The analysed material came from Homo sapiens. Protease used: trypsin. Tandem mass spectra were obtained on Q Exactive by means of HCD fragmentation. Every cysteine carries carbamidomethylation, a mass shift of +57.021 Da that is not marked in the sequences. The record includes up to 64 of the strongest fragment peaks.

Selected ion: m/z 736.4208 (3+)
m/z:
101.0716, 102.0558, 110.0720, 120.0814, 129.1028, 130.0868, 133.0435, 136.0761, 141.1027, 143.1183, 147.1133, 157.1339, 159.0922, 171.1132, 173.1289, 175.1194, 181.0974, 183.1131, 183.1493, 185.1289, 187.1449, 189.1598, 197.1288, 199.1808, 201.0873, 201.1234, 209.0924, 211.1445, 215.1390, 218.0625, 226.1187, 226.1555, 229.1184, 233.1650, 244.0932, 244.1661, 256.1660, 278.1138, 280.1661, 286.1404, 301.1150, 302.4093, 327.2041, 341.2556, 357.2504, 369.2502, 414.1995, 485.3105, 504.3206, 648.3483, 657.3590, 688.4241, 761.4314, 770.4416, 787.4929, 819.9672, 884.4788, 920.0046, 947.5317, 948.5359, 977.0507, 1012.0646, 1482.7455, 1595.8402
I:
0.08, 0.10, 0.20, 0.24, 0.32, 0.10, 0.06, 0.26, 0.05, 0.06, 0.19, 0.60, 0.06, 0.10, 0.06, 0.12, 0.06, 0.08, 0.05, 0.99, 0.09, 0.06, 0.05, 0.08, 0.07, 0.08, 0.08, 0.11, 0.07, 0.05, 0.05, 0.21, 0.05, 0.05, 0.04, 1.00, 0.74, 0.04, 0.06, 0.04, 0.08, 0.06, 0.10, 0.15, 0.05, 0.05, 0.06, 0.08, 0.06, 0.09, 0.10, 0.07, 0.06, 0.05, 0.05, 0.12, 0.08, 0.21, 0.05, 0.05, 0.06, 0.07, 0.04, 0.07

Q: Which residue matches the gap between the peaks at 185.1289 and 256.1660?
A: The peaks are 71.0371 apart, matching alanine (A) with residue mass 71.0371.

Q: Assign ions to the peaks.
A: 101.0716: Imm-Q; 102.0558: Imm-E; 129.1028: y1-18; 130.0868: y1-17; 143.1183: LG-28 internal; 147.1133: y1; 157.1339: a2; 171.1132: LG internal; 183.1493: IP-28 internal; 185.1289: b2; 201.0873: AE internal; 201.1234: VE-28 internal; 211.1445: IP internal; 226.1555: y2-18; 229.1184: VE internal; 244.0932: DQ internal; 244.1661: y2; 256.1660: b3; 286.1404: GVE internal; 301.1150: GDQ internal; 327.2041: AAIA internal; 341.2556: a4; 357.2504: y3; 369.2502: b4; 414.1995: LGDQ internal; 485.3105: y4; 657.3590: y6; 770.4416: y7; 819.9672: y15(2+); 884.4788: y16(2+); 920.0046: y17(2+); 1012.0646: y19(2+)

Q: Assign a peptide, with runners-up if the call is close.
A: LAAIAESGVERQVLLGDQIPK (prob. 99%)

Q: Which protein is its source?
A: Proteasome subunit beta type-6 (PSMB6, P28072), residues 210 to 230.